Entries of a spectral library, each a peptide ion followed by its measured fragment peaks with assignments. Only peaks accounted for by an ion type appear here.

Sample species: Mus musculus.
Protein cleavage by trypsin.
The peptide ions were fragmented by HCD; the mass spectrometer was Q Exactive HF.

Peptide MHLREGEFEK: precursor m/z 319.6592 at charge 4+
102.0553 = 138 imm(E)
104.0532 = 138 imm(M)
110.0716 = 165 imm(H)
120.0811 = 999 imm(F)
129.1025 = 435 y(1)-H2O
130.0863 = 258 y(1)-NH3
147.1127 = 261 y(1)
241.1139 = 79 a(2)
258.1449 = 474 y(2)-H2O
269.1064 = 230 b(2)
276.1563 = 116 y(2)
334.1758 = 59 b(5)^2+
353.6768 = 56 b(6)-H2O^2+
362.6822 = 266 b(6)^2+
427.2039 = 77 b(7)^2+
456.2570 = 74 internal-LREG
Probability correct: 99%

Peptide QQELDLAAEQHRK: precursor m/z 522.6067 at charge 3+
101.0713 = 399 a(1)
102.0554 = 560 imm(E)
110.0717 = 277 imm(H)
129.1024 = 648 y(1)-H2O
130.0865 = 311 y(1)-NH3
147.1132 = 475 y(1)
240.0977 = 931 b(2)-NH3
369.1383 = 331 b(3)-NH3
384.7112 = 301 y(6)^2+
420.2293 = 852 y(7)^2+
476.7691 = 719 y(8)^2+
516.6027 = 999 parent-H2O^3+
534.2832 = 895 y(9)^2+
568.3307 = 381 y(4)
590.8286 = 513 y(10)^2+
596.2676 = 585 b(5)-H2O
655.3519 = 420 y(11)^2+
697.3719 = 457 y(5)
709.3537 = 338 b(6)-H2O
768.4128 = 689 y(6)
780.3922 = 272 b(7)-H2O
839.4479 = 552 y(7)
Probability correct: 99%

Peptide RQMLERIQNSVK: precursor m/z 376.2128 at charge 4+
102.0552 = 88 imm(E)
104.0532 = 558 imm(M)
112.0873 = 87 imm(R-NH3)
129.1023 = 543 y(1)-H2O
130.0864 = 522 y(1)-NH3
147.1127 = 649 y(1)
246.1811 = 136 y(2)
257.1718 = 184 a(2)
285.1668 = 999 b(2)
388.2124 = 270 a(3)
407.7225 = 77 b(6)^2+
416.2072 = 594 b(3)
422.7544 = 92 y(7)^2+
478.2663 = 109 y(8)-H2O^2+
478.7640 = 152 y(8)-NH3^2+
487.2741 = 611 y(8)^2+
535.3004 = 81 y(9)-NH3^2+
543.8176 = 357 y(9)^2+
Probability correct: 99%